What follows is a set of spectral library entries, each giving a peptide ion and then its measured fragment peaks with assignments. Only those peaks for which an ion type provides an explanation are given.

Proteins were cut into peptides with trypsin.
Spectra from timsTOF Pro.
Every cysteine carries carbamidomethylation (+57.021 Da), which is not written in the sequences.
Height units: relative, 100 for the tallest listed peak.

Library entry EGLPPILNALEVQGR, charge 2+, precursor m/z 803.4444
653.870,100% "y12^2"
999.544,8% "y9"
1209.696,7% "y11"
1306.719,6% "y12"
701.384,5% "y6"
886.469,4% "y8"
397.201,3% "b4"
360.194,3% "y3"
772.432,3% "y7"
Match confidence: firm

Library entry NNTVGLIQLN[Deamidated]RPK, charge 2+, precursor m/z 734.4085
1039.615,100% "y9"
756.430,54% "y6"
312.130,50% "b3-H2O"
400.264,50% "y3"
411.199,41% "b4-H2O"
628.372,40% "y5"
515.287,37% "y4"
330.136,36% "b3"
486.226,33% "b5"
982.599,32% "y8"
725.893,26% "p-NH3^2"
869.513,24% "y7"
620.862,24% "y11^2 M+1"
620.361,21% "y11^2"
581.297,19% "b6-H2O"
1138.688,17% "y10"
520.313,17% "y9^2"
429.202,16% "b4"
Match confidence: firm

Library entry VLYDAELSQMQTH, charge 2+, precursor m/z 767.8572
844.394,100% "y7"
731.308,93% "y6"
1044.464,54% "y9"
516.219,49% "y4"
661.780,40% "y11^2"
1322.569,31% "y11"
385.174,29% "y3"
973.437,28% "y8"
562.285,26% "b5"
Match confidence: firm